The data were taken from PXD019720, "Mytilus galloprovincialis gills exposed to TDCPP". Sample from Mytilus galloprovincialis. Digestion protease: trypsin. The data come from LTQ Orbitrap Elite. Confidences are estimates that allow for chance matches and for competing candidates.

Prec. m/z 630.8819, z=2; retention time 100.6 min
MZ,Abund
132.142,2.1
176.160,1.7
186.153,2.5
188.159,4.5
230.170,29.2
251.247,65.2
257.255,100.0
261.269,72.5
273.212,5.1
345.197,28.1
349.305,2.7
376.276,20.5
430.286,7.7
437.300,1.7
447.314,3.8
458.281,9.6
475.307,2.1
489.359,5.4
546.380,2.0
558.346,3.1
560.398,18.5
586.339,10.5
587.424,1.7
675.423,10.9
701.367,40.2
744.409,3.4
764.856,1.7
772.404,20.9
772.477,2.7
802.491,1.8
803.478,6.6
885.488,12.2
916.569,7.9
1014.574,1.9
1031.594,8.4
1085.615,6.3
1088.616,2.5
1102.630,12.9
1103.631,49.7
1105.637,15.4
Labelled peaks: cleaved tag at 230.170, b1 at 345.197, y1 at 376.276, a2 at 430.286, b2 at 458.281, y2 at 489.359, a3 at 558.346, y3 at 560.398, b3 at 586.339, y4 at 675.423, b4 at 701.367, a5 at 744.409, b5 at 772.404, y5 at 803.478, b6 at 885.488, y6 at 916.569
Peptide: (+229.16)-DIQDAIK(+229.16)
Certainty: 99%
Runners-up: none
Mass error: +0.1 ppm; Matched intensity: 39%; Cleavages seen: 6 of 6; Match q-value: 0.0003; From protein: Uncharacterized protein (MGAL_10B004155, A0A8B6H9Y8); Residues the ladder does not order: none